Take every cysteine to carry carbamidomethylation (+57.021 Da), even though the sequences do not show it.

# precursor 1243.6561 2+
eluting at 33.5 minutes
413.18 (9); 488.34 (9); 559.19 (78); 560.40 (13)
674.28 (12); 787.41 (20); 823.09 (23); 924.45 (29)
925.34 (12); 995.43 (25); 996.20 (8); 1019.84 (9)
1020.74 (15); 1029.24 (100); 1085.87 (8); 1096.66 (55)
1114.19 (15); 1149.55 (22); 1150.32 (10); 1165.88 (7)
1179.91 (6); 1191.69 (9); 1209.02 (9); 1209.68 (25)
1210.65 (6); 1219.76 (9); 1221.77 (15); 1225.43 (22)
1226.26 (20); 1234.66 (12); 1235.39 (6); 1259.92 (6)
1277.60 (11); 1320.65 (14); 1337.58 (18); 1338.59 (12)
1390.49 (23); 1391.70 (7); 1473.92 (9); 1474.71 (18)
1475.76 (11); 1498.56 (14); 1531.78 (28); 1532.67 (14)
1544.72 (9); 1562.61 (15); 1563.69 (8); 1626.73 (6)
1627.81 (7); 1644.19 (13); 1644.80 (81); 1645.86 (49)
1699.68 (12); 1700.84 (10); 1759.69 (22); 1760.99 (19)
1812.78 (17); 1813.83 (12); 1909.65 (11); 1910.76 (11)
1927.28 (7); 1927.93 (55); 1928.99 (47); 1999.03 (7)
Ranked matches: {"STAGLPTVDLGHQITAHIDAGAGQR": "confident"}
Cleavages seen: 16 of 24
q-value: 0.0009
Protein match: Lipoprotein (lp_1812, F9UPF5)
Protein's organism: Lactiplantibacillus plantarum
Residues the ladder does not order: S1-A3, P6-V8, G21-R25
What each peak is: y5 488.34, y6 559.19, y7 674.28, y8 787.41, y9 924.45, y10 995.43, y11 1096.66, y12 1209.68, y13 1337.58, y14 1474.71, y15 1531.78, y16 1644.80, y16++ 823.09, y17 1759.69, y20++ 1029.24, y21++ 1085.87, y22++ 1114.19, b12 1149.55, b13 1277.60, b14 1390.49, b16 1562.61, b17 1699.68, b18 1812.78, b19 1927.93, b20 1999.03, y13-NH3 1320.65, y16-H2O 1626.73, y16-NH3 1627.81, b16-H2O 1544.72, precursor-H2O++ 1234.66, precursor-NH3++ 1235.39, y9 isotope 925.34, y12 isotope 1210.65, y13 isotope 1338.59, y14 isotope 1475.76, y15 isotope 1532.67, b16 isotope 1563.69, y16 isotope 1645.86, b17 isotope 1700.84, b18 isotope 1813.83, b19 isotope 1928.99

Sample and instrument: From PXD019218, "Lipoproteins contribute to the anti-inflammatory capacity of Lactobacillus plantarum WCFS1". Species of origin: Lactiplantibacillus plantarum WCFS1. Experimental condition: strain: WCFS1; material: culture supernatant proteins; medium: chemically defined medium; extract: TCA precipitation, SDS-PAGE gel slices; genotype: lgt deletion mutant; fraction: gel slice 5. Enzymatic digestion was performed using trypsin. Run on LTQ Orbitrap, fragmented with CID. Fragment tolerance: 0.5 m/z.